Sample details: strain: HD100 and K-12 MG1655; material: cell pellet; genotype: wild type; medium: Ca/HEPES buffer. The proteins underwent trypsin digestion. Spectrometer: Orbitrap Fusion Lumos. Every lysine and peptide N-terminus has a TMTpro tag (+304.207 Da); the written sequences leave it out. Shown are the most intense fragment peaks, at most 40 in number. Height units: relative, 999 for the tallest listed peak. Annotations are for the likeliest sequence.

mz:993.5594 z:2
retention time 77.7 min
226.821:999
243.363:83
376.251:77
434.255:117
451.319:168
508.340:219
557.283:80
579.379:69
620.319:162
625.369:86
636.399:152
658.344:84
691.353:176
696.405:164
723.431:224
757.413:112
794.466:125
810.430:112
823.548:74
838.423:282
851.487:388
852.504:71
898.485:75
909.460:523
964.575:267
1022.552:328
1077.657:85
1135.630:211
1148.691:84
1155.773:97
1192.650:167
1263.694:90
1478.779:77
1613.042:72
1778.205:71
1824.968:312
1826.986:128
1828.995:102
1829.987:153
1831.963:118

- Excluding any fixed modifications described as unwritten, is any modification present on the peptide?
  Modifications to report: none.

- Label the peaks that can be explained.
  434.255: b1, 451.319: y1, 508.340: y2, 579.379: y3, 620.319: b3, 636.399: y4, 691.353: b4, 723.431: y5, 794.466: y6, 810.430: a5, 838.423: b5, 851.487: y7, 909.460: b6, 964.575: y8, 1022.552: b7, 1077.657: y9, 1135.630: b8, 1148.691: y10, 1192.650: b9, 1263.694: b10, 1478.779: b13

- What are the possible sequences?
  - EGEAFAILGASGAGK, 99%

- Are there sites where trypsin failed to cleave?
  None.